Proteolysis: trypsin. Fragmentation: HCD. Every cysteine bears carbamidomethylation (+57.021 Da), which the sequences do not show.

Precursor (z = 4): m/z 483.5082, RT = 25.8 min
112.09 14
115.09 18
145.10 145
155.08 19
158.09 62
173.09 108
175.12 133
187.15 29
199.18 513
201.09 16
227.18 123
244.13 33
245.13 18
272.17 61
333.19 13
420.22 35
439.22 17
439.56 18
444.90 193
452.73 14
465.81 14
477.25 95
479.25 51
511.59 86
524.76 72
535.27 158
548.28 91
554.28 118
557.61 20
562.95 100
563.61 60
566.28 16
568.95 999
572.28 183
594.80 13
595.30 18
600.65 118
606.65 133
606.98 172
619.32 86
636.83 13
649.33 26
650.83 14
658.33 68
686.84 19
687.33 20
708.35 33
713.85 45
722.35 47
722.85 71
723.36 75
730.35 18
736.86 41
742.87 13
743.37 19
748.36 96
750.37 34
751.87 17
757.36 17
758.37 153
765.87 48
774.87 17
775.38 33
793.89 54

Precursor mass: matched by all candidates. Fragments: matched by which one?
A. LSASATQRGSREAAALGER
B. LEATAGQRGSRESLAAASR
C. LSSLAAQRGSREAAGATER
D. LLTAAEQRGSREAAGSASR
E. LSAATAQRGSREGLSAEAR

Candidate D.

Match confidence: confident
Explained peaks: 112.09 immonium R-NH3, 145.10 int(TA-CO), 155.08 int(TA-H2O), 158.09 y1-NH3, 173.09 int(TA), 175.12 y1, 199.18 a2, 201.09 int(AE), 227.18 b2, 244.13 int(TAA), 245.13 y2-NH3, 333.19 y3, 420.22 y4, 444.90 y13+++, 452.73 y9++, 477.25 y5, 479.25 parent-NH3++++, 511.59 y15+++, 524.76 y11++, 535.27 y16+++, 548.28 y6, 568.95 y17+++, 606.65 y18+++, 606.98 y18+++ iso1, 619.32 y7, 658.33 y13-NH3++, 722.85 y14-NH3++, 723.36 y14-NH3++ iso1, 730.35 y8-H2O, 748.36 y8, 758.37 y15-NH3++, 793.89 y16-NH3++